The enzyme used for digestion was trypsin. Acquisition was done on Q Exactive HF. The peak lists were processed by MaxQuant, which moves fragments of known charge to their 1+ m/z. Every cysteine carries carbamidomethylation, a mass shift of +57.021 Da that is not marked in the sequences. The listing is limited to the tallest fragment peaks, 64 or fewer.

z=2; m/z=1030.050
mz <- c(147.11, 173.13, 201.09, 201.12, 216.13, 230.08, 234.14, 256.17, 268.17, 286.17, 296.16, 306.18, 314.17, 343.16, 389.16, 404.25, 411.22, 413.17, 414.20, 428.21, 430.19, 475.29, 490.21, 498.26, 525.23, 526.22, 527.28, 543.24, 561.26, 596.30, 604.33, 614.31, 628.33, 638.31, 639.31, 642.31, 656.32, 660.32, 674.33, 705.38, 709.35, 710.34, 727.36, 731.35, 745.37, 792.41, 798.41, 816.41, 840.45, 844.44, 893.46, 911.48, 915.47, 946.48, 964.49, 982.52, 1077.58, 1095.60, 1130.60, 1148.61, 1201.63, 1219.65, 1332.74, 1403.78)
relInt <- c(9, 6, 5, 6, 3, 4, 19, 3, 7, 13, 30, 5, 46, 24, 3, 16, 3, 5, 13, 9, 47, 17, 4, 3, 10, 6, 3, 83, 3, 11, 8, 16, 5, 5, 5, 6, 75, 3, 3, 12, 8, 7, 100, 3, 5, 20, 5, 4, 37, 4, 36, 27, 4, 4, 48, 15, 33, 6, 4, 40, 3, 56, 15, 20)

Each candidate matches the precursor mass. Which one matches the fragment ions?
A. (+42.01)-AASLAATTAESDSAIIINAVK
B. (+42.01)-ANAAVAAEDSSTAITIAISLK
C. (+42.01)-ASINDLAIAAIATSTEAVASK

C
Number of matched b and y ions: 3 for A, 1 for B and 24 for C.

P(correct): 99%
Interpreted peaks:
* 147.11 = y1
* 173.13 = int(SI-CO)
* 201.09 = b2
* 201.12 = int(SI)
* 216.13 = y2-H2O
* 230.08 = int(ND)
* 234.14 = y2
* 256.17 = int(AIA)
* 286.17 = a3
* 296.16 = b3-H2O
* 314.17 = b3
* 343.16 = int(IND)
* 389.16 = int(STEA)
* 404.25 = y4
* 414.20 = int(NDLA)
* 428.21 = b4
* 430.19 = int(SIND)
* 475.29 = y5
* 525.23 = b5-H2O
* 526.22 = b5-NH3
* 543.24 = b5
* 604.33 = y6
* 628.33 = a6
* 638.31 = b6-H2O
* 656.32 = b6
* 705.38 = y7
* 709.35 = b7-H2O
* 727.36 = b7
* 792.41 = y8
* 840.45 = b8
* 893.46 = y9
* 911.48 = b9
* 946.48 = y10-H2O
* 964.49 = y10
* 982.52 = b10
* 1077.58 = y11
* 1095.60 = b11
* 1130.60 = y12-H2O
* 1148.61 = y12
* 1201.63 = y13-H2O
* 1219.65 = y13
* 1332.74 = y14
* 1403.78 = y15